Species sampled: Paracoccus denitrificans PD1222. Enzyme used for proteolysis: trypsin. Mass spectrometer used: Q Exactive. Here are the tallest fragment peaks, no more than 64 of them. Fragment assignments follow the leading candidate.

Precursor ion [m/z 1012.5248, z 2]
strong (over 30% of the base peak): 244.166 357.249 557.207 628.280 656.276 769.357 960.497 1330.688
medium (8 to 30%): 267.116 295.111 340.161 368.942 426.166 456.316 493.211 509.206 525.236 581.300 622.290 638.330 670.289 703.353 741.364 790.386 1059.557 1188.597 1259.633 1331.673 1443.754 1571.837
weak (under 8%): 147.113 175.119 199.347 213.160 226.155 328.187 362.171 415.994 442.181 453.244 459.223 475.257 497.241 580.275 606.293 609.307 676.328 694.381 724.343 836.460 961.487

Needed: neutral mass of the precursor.
Mass (neutral) 2023.035 Da, computed as (m/z − 1.00728) × 2.

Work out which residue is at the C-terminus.
R (arginine).

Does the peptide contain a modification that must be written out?
Yes. Present: carbamidomethylation on C17.

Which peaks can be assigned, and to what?
y1 at 175.119, y5 at 606.293, y6 at 703.353, y7 at 790.386, y9 at 960.497, y10 at 1059.557, y11 at 1188.597, y12 at 1259.633, y13 at 1330.688, y14 at 1443.754, y15 at 1571.837, b4 at 453.244, b5 at 581.300, b6 at 694.381, b8 at 836.460, internal PNQ at 340.161

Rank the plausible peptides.
IPNQQLAAEVGLSPSAC[Carbamidomethyl]LR [0.90]